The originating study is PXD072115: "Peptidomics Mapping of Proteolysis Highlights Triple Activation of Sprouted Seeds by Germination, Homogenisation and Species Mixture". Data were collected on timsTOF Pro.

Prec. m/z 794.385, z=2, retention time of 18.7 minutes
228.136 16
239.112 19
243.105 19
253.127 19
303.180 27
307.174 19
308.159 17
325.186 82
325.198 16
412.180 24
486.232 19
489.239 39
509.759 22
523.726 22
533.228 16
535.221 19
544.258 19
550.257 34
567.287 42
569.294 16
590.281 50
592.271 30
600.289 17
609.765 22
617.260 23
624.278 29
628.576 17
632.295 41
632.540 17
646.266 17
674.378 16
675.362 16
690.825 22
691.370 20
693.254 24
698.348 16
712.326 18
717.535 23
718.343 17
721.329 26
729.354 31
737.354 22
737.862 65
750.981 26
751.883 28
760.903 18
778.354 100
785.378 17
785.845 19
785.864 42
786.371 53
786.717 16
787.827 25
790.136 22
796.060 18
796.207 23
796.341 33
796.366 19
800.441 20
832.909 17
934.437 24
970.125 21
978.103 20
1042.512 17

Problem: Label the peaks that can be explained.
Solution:
mz,ion
303.180,y3 +AGR
489.239,y5 +GE
590.281,y6 +T
721.329,y7 +M
778.354,y8 +G
934.437,y10 +GV
632.295,y13++ +NQS
737.354,y15++ +PI
325.186,b3 +NPI
567.287,b5 +NQ
307.174,b3-H2O
308.159,b3-NH3
550.257,b5-NH3
785.378,precursor-H2O++
785.864,precursor-NH3++
786.371,precursor-NH3++ isotope

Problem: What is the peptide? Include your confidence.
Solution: NPINQSGVGMTGEAGR, probability 0.99

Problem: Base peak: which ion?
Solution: What appears at m/z 778.354 is y8, namely the last 8 residues (GMTGEAGR), charge 1+.

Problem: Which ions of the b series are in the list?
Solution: b3 and b5.